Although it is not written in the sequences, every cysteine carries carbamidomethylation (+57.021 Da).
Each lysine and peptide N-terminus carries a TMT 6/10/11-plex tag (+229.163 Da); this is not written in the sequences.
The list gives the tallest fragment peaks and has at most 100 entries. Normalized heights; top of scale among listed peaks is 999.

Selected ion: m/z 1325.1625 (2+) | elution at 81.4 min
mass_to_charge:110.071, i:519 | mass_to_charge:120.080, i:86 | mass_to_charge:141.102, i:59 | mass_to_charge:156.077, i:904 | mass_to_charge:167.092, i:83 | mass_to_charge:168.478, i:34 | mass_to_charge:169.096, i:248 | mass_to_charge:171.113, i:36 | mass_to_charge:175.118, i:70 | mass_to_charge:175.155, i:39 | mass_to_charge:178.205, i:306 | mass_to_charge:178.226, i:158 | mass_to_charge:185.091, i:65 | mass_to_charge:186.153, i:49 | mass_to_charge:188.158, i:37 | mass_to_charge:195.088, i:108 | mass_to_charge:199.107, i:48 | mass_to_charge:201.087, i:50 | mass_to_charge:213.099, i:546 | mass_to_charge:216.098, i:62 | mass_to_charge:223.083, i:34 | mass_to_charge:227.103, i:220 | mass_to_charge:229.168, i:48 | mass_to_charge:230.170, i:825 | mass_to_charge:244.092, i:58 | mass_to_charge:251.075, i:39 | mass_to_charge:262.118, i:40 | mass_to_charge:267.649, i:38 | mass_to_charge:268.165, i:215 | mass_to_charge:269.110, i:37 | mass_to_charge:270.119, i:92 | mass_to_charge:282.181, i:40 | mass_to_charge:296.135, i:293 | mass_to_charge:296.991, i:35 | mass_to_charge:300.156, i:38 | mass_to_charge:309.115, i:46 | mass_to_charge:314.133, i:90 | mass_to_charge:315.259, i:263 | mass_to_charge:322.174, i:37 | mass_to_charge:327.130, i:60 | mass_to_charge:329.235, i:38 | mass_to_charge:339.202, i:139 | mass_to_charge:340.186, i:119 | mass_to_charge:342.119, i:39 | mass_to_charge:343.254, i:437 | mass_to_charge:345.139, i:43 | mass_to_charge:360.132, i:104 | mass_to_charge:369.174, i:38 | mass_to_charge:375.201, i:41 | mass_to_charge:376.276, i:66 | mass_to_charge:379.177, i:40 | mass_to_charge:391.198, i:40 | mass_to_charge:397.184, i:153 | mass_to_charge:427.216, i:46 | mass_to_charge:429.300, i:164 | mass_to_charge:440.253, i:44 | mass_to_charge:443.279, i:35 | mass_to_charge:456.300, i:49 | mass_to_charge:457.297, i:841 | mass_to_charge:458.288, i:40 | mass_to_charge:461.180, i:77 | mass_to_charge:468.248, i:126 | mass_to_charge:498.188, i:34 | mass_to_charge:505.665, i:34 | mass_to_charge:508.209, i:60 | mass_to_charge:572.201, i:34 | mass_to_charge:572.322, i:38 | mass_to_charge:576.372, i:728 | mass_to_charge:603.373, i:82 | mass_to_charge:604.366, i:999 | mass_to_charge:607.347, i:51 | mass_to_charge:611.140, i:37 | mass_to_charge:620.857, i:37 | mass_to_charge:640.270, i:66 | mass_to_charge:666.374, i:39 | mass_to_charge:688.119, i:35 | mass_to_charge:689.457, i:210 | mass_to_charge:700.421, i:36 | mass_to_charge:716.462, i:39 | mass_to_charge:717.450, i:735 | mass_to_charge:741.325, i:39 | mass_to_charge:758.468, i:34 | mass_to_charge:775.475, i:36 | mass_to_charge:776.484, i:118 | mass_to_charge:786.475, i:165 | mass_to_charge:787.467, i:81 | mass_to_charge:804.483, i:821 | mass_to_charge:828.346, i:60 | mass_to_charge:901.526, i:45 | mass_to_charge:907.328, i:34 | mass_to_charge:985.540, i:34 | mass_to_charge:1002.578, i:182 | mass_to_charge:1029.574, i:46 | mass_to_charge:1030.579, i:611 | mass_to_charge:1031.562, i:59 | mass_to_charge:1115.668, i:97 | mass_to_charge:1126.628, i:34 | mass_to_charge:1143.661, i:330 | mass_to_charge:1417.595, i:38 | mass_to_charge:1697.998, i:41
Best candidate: LNFLSPELPAVAEFSTNETM[Oxidation]GH (0.99)
Mods: oxidation on M20 | Monoisotopic mass: 2648.2995 Da | Bonds covered: 12 of 21 | Species: Mus musculus | Specificity: one end was not made by the enzyme | Residues the ladder does not order: P9-E18
Fragment assignments: 604.366 [b3], 156.077 [y1], 457.297 [b2], 230.170 [whole tag], 804.483 [b5], 717.450 [b4], 576.372 [a3], 1030.579 [b7], 213.099 [y2], 110.071 [Imm-H], 343.254 [b1], 1143.661 [b8], 296.135 [y3-CH4SO], 315.259 [a1], 169.096 [int PA], 227.103 [int PE], 268.165 [int PAV], 689.457 [a4], 1002.578 [a7], 786.475 [b5-H2O], 429.300 [a2], 397.184 [y4-CH4SO], 339.202 [int PAVA], 468.248 [int PAVAE], 340.186 [int PEL], 776.484 [a5], 195.088 [y2-H2O], 360.132 [y3], 1115.668 [a8], 314.133 [int SPE], 120.080 [Imm-F], 461.180 [y4], 640.270 [y6-CH4SO], 185.091 [int SP], 216.098 [int TN], 327.130 [int TNE-H2O], 828.346 [y8-CH4SO], 141.102 [int PA-CO], 244.092 [int NE], 607.347 [int PELPAV], 201.087 [int AE], 199.107 [int PE-CO], 427.216 [int LSPE], 901.526 [b6], 345.139 [int TNE], 375.201 [int NFL], 262.118 [int NF], 282.181 [int LPA], 300.156 [int VAE], 322.174 [int PEL-H2O], 171.113 [int AV], 700.421 [b4-NH3], 1126.628 [b8-NH3]

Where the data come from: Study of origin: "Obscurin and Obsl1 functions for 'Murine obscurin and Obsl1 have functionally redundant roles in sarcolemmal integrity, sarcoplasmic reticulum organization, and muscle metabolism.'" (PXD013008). The sample analysed here came from Mus musculus. Digestion: trypsin. Instrument = LTQ Orbitrap Elite; fragmentation = HCD.